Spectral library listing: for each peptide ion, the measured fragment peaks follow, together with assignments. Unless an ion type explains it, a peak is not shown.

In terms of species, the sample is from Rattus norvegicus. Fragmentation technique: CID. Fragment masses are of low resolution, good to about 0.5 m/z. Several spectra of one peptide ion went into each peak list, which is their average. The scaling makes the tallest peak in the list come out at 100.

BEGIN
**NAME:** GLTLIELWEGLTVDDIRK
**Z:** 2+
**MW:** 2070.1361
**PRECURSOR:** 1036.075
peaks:
416.30, 31.7 y3
417.30, 6.7 y3 M+1
531.30, 24.0 y4
609.40, 13.1 b6-H2O
646.40, 15.6 y5
722.50, 12.0 b7-H2O
740.60, 7.6 b7
745.40, 13.8 y6
846.50, 38.7 y7
847.50, 14.1 y7 M+1
908.50, 12.2 b8-H2O
909.60, 9.0 b8-H2O M+1
926.60, 11.1 b8
927.40, 6.7 b8 M+1
951.30, 12.2 y16^2
959.60, 13.3 y8
960.60, 7.4 y8 M+1
998.50, 9.3 y9-H2O or y17-H2O^2
999.50, 12.2 y9-NH3
1016.50, 100.0 y9
1017.60, 58.8 y9 M+1
1027.10, 7.3 p-H2O^2
1094.50, 6.7 b10-H2O
1127.50, 14.1 y10-H2O
1128.60, 9.0 y10-H2O M+1
1145.60, 42.7 y10
1146.60, 21.5 y10 M+1
1207.60, 11.3 b11-H2O
1225.50, 11.5 b11
1309.60, 7.3 b12-NH3
1313.60, 7.6 y11-H2O
1331.60, 62.2 y11
1332.70, 42.8 y11 M+1
1444.70, 26.0 y12
1445.70, 20.0 y12 M+1
1555.80, 7.0 y13-H2O
1573.80, 24.5 y13
1574.80, 16.5 y13 M+1
END
How sure: confident, 99%

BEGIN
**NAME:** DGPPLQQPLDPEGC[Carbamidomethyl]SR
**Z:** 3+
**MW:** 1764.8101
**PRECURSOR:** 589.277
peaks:
353.30, 50.3 y6^2
410.80, 15.2 y7^2
479.20, 9.3 y4
515.80, 90.7 y9^2
531.20, 11.8 b10^2
571.00, 29.8 b11-H2O^2 or y10-H2O^2
579.90, 100.0 y10^2 or b11^2
608.30, 33.6 b6 or y5
705.30, 31.1 y6
706.30, 5.9 y6 M+1
736.30, 44.7 b7
820.20, 12.3 y7
821.30, 4.1 y7 M+1
946.50, 6.2 b9
1061.40, 15.8 b10
1062.30, 6.7 b10 M+1
END
How sure: confident, 99%

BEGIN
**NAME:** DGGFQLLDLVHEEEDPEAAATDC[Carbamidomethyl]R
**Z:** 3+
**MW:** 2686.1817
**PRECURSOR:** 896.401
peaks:
335.20, 27.9 y2
450.20, 17.1 y3
495.90, 38.5 y9^2
551.30, 33.6 y4
622.40, 63.4 y5
693.30, 51.0 y6
764.50, 24.5 y7
791.90, 18.7 b14^2
815.50, 36.2 y14^2
849.60, 59.8 b15^2
865.20, 22.6 y15^2
962.60, 33.6 b17^2
979.20, 29.2 y17^2
990.50, 49.4 y9
991.50, 23.0 y9 M+1
998.20, 78.7 b18^2
1024.60, 26.4 b19-H2O^2
1033.60, 100.0 b19^2
1069.20, 91.6 b20^2
1092.20, 21.9 y19^2
1105.50, 22.9 y10
1147.10, 17.3 y20-H2O^2
1156.10, 18.2 y20^2
1177.40, 18.4 b22^2
1697.70, 31.4 b15
1698.60, 21.2 b15 M+1
END
How sure: confident, 99%

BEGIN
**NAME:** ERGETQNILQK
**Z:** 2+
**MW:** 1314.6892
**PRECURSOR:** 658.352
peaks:
257.10, 3.3 y2-H2O
275.10, 4.0 y2
286.20, 2.3 b2
388.30, 7.5 y3
472.30, 6.5 b4
594.00, 38.6 y10^2
615.40, 4.1 y5
649.30, 100.0 p-H2O^2
701.30, 3.6 b6
797.40, 2.9 b7-H2O
815.30, 10.9 b7
816.40, 4.3 b7 M+1
844.40, 6.1 y7
845.30, 4.2 y7 M+1
900.40, 7.0 a8
910.40, 5.8 b8-H2O
928.30, 28.9 b8
929.40, 10.0 b8 M+1
1023.50, 5.9 b9-H2O
1030.40, 5.6 y9
1041.40, 41.0 b9
1042.50, 15.9 b9 M+1
1151.50, 4.1 b10-H2O
1169.50, 23.1 b10
1170.50, 13.0 b10 M+1
END
How sure: confident, 99%